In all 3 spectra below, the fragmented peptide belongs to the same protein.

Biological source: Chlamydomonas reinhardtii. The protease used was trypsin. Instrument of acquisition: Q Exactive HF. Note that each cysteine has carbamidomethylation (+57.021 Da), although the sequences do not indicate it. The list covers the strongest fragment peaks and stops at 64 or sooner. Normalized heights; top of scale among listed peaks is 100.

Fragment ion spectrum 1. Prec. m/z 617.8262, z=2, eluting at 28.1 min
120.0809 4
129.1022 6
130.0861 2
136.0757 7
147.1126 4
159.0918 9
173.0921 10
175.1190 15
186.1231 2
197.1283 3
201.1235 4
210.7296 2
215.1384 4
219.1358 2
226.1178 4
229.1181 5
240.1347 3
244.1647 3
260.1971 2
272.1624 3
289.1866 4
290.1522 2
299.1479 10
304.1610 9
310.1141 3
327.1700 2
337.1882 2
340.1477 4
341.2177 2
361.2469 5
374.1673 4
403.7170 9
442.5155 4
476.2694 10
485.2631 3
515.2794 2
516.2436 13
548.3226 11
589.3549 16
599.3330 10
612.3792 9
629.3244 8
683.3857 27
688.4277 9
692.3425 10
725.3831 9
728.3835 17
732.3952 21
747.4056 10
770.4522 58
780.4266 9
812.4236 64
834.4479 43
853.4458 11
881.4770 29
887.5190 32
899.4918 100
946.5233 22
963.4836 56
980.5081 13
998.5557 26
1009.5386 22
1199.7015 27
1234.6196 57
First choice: TAVESAQM[Oxidation]LLR
Est. probability: 99%
Peak annotations:
  173.0921 b2
  175.1190 y1
  244.1647 a3
  272.1624 b3
  548.3226 y4
  612.3792 y5-CH4SO
  747.4056 y6
  770.4522 y7-CH4SO
  834.4479 y7
  899.4918 y8-CH4SO
  963.4836 y8

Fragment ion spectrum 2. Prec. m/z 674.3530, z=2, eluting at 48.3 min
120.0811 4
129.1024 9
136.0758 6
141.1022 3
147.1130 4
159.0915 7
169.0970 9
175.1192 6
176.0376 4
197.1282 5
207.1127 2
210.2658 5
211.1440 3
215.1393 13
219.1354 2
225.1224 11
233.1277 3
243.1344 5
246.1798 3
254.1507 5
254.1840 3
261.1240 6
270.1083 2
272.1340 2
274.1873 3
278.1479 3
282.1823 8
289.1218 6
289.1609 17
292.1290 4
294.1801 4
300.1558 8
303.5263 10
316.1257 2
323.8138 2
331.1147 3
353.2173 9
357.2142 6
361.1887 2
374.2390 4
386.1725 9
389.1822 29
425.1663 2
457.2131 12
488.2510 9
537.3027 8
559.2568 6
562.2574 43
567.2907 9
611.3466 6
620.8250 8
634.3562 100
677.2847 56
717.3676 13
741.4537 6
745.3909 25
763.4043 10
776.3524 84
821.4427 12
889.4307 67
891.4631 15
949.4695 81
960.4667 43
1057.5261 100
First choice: ELGVWEPYQVK
Est. probability: 99%
Peak annotations:
  129.1024 y1-H2O
  136.0758 Imm-Y
  147.1130 y1
  159.0915 Imm-W
  215.1393 a2
  225.1224 b2-H2O
  243.1344 b2
  246.1798 y2
  300.1558 b3
  357.2142 y3-NH3
  374.2390 y3
  389.1822 int. PYQ
  488.2510 int. PYQV
  537.3027 y4
  567.2907 b5-H2O
  634.3562 y5
  745.3909 y6-H2O
  763.4043 y6
  949.4695 y7

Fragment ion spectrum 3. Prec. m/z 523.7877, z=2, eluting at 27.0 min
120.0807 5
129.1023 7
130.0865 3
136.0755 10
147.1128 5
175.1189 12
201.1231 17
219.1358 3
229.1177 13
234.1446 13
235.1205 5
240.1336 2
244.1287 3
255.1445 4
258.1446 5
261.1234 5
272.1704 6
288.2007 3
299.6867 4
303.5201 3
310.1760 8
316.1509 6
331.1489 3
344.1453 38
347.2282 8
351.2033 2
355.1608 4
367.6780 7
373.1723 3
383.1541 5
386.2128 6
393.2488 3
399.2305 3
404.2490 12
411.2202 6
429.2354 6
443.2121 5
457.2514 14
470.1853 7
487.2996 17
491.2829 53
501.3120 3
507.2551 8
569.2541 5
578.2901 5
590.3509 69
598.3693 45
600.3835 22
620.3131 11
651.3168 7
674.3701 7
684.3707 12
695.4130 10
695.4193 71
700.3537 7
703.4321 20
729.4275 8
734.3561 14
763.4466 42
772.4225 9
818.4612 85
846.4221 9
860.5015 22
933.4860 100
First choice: IDDIVSGLSK
Est. probability: 99%
Peak annotations:
  129.1023 y1-H2O
  130.0865 y1-NH3
  147.1128 y1
  201.1231 a2
  229.1177 b2
  234.1446 y2
  240.1336 int. SGL-H2O
  244.1287 int. VSG
  258.1446 int. SGL
  316.1509 a3
  344.1453 b3
  347.2282 y3
  404.2490 y4
  443.2121 int. DDIV
  491.2829 y5
  590.3509 y6
  700.3537 b7
  703.4321 y7
  818.4612 y8
  933.4860 y9

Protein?
T-complex protein 1 subunit gamma (CHLRE_10g443250v5, A8II42).

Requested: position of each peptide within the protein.
ELGVWEPYQVK (491-501), TAVESAQMLLR (507-517), IDDIVSGLSK (518-527).

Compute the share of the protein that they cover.
32 of its 555 residues (6%).